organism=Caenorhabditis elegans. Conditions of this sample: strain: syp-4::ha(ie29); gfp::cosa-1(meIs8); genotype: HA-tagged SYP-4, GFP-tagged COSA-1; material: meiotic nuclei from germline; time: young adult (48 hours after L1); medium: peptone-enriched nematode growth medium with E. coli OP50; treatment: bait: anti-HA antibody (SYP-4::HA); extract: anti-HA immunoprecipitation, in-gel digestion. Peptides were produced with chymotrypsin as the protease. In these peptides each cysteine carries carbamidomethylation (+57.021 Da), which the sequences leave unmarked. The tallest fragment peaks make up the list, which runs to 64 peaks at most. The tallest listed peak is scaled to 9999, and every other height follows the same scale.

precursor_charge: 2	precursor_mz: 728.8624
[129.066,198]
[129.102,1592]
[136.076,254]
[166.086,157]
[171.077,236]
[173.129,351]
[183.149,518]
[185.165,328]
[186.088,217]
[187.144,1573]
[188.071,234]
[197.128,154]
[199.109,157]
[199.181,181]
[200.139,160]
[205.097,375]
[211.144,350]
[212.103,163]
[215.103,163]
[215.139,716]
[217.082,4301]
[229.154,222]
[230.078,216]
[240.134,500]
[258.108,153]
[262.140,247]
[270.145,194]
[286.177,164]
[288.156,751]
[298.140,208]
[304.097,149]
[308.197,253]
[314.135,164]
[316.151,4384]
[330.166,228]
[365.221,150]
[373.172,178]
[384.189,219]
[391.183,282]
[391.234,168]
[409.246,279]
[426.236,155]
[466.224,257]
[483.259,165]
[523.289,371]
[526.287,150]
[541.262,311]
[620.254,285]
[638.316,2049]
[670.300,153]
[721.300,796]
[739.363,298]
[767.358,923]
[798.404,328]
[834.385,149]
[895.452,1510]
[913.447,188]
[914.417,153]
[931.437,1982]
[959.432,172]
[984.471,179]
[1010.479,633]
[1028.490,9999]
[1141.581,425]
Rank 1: TDVLPPLTNDEKD
Match confidence: near certain
PTMs: none
Chemical formula: C62H101N15O25
Theoretical neutral mass: 1455.7093 Da
Intensity explained: 75%
Backbone bonds with an ion: 9 of 12
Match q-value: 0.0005
Measured neutral mass: 1455.710 Da
Peptide ends: one end was not made by the enzyme
Order not shown by the fragments: T1-D2, N9-D10, K12-D13
Ions assigned: 1028.490 y9, 316.151 b3, 217.082 b2, 638.316 internal-PPLTND, 931.437 y8, 187.144 internal-LT-CO, 721.300 y6, 288.156 a3, 215.139 internal-LT, 1010.479 y9-H2O, 183.149 internal-LP-CO, 1141.581 y10, 523.289 internal-PPLTN, 211.144 internal-LP, 541.262 internal-PLTND, 620.254 y5, 391.183 y3, 409.246 internal-PPLT, 466.224 y8++, 308.197 internal-LPP, 262.140 y2, 230.078 internal-ND, 298.140 b3-H2O, 373.172 y3-H2O, 215.103 internal-DV, 426.236 internal-PLTN, 197.128 internal-LT-H2O, 914.417 y8-NH3, 526.287 b5, 834.385 y7